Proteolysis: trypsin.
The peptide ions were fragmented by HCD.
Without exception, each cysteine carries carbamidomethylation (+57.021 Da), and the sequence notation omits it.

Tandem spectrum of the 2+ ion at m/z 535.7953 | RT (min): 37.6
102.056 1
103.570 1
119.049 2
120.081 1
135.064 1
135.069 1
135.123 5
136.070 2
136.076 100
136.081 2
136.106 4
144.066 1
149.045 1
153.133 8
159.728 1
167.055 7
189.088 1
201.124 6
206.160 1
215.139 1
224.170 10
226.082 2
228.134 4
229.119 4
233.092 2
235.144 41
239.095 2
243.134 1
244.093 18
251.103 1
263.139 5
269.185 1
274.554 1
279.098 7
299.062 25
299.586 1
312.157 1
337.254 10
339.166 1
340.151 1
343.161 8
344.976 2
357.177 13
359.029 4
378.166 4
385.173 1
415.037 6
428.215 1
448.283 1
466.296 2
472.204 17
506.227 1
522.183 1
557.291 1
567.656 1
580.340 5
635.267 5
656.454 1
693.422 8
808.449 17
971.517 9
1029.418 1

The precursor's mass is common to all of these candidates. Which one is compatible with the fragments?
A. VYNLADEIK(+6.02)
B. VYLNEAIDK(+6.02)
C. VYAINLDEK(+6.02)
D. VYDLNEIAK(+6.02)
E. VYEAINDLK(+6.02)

Answer: D
Matched b and y ions stand at 4 for A, 4 for B, 4 for C, 10 for D and 4 for E.

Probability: 99%
Matched peaks:
- imm E, 102.056
- y1-H2O, 135.123
- imm Y, 136.076
- y1-NH3, 136.106
- y1, 153.133
- int DL-CO, 201.124
- y2-H2O, 206.160
- int EI-CO, 215.139
- y2, 224.170
- int NE-H2O, 226.082
- int LN, 228.134
- int DL, 229.119
- a2, 235.144
- int EI, 243.134
- int NE, 244.093
- int YD-CO, 251.103
- b2, 263.139
- int YD, 279.098
- y3, 337.254
- int LNE-H2O, 339.166
- int DLN, 343.161
- int LNE, 357.177
- b3, 378.166
- int NEIA, 428.215
- y4-H2O, 448.283
- y4, 466.296
- int DLNE, 472.204
- int YDLN, 506.227
- y5, 580.340
- y6, 693.422
- y7, 808.449
- y8, 971.517